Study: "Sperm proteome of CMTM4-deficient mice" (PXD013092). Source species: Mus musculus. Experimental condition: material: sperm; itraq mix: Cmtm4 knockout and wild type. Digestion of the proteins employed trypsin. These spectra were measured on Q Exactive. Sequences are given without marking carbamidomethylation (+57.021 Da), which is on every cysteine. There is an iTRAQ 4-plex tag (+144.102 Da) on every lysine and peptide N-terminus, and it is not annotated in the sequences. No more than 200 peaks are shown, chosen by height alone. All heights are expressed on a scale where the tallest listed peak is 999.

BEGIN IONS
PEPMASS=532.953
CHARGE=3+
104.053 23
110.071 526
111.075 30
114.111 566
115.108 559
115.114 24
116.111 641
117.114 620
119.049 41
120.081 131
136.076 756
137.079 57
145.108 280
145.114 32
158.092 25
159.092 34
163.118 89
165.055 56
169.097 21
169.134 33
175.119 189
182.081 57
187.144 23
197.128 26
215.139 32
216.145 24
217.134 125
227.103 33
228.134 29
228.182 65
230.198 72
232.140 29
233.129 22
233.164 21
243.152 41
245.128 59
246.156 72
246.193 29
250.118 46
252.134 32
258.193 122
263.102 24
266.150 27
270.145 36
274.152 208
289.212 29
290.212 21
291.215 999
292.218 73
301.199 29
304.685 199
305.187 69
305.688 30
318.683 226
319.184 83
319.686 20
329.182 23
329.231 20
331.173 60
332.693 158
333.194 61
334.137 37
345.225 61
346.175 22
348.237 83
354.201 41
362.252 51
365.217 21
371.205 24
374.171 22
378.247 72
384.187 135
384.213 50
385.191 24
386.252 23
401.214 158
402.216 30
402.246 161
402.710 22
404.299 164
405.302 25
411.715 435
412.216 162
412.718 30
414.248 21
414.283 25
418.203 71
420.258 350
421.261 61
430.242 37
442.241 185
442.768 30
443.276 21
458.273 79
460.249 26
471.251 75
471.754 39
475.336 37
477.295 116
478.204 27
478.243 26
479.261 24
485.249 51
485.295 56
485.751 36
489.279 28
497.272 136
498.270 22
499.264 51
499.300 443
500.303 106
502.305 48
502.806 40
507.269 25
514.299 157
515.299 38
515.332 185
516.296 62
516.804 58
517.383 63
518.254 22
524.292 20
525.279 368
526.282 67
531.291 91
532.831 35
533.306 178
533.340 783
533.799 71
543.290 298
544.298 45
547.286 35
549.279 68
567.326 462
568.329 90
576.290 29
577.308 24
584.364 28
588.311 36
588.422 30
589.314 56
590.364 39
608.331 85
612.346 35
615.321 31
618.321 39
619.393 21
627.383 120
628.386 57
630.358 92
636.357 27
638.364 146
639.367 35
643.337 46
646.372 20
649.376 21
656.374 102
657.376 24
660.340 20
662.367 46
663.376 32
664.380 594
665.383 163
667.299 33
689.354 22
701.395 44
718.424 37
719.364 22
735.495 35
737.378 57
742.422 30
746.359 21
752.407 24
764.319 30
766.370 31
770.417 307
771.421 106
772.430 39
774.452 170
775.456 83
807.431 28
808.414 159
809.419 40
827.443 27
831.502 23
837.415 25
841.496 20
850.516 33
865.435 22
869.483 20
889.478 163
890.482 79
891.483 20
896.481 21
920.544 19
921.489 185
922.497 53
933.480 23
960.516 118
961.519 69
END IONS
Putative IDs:
1) EPATINYPFEK | 0.99
PTMs: only the fixed ones; Chemical formula: C69[13C]6H113N15[15N]2O21; Share of listed intensity explained: 49%; Protein: NADH dehydrogenase [ubiquinone] iron-sulfur protein 8, mitochondrial (Ndufs8, Q8K3J1); Location: 80-90; Protein's organism: Mus musculus; Order taken from the database: none
Peak labels: 291.215: y1+, 136.076: Imm-Y, 116.111: tag reporter, 117.114: tag reporter, 664.380: y4+, 114.111: tag reporter, 115.108: tag reporter, 567.326: y3+, 525.279: b4-H2O+, 420.258: y2+, 770.417: b6+, 543.290: b4+, 145.108: whole tag, 274.152: b1+, 442.241: b3+, 665.383: y4+ isotope, 402.246: y2-H2O+, 332.693: y4++, 638.364: b5-H2O+, 497.272: PATIN internal, 120.081: Imm-F, 217.134: PF-CO internal, 771.421: b6+ isotope, 656.374: b5+, 568.329: y3+ isotope, 471.251: y6++, 292.218: y1+ isotope, 246.156: a1+, 526.282: b4-H2O+ isotope, 421.261: y2+ isotope, 333.194: y4++ isotope, 245.128: PF internal, 137.079: Imm-Y isotope, 544.298: b4+ isotope, 772.430: b6+ 2nd isotope, 471.754: y6++ isotope, 515.299: a4+, 270.145: PAT internal, 639.367: b5-H2O+ isotope, 215.139: TI internal, 252.134: PAT-H2O internal, 742.422: a6+, 228.134: IN internal, 827.443: y5+, 197.128: TI-H2O internal, 752.407: b6-H2O+, 371.205: b2+, 115.114: tag reporter, 657.376: b5+ isotope, 933.480: b7+, 187.144: TI-CO internal, 329.182: TIN internal, 374.171: PFE internal, 169.097: PA internal, 414.248: a3+, 660.340: PATINY internal, 646.372: y4-H2O+